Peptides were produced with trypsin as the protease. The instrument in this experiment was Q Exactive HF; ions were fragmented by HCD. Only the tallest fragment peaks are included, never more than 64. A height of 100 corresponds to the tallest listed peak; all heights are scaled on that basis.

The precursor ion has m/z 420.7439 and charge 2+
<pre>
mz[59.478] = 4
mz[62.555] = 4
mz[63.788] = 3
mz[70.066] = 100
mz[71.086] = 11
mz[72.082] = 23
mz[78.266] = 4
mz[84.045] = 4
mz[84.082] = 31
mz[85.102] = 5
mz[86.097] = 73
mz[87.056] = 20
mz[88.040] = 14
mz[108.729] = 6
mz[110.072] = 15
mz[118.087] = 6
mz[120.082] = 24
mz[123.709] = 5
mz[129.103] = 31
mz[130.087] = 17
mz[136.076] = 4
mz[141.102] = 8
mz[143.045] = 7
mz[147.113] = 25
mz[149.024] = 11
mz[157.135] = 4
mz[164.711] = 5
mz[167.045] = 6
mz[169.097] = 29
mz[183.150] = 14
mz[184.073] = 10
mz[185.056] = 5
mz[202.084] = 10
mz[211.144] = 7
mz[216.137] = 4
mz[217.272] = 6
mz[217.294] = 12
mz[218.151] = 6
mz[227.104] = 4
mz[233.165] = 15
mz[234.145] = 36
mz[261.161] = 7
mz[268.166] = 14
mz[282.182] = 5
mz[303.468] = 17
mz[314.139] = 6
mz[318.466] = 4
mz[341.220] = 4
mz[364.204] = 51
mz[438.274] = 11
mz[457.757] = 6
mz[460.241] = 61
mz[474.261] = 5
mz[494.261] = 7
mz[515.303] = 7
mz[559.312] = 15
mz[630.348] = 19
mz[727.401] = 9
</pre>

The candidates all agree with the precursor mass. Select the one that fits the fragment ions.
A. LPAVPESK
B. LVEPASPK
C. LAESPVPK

Candidate A, LPAVPESK. The number of matched b and y ions is 9 for A, 3 for B and 3 for C.

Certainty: secure
Peak annotations:
mz,ion
147.113,y1
234.145,y2
460.241,y4
559.312,y5
630.348,y6
727.401,y7
364.204,y7++
211.144,b2
282.182,b3
129.103,y1-H2O
130.087,y1-NH3
216.137,y2-H2O
183.150,a2
141.102,int(PA-CO)
169.097,int(PA)
227.104,int(PE)
268.166,int(PAV)
494.261,int(PAVPE)
70.066,Imm-P
72.082,Imm-V
84.045,Imm-E-H2O
84.082,Imm-K-NH3
86.097,Imm-L/I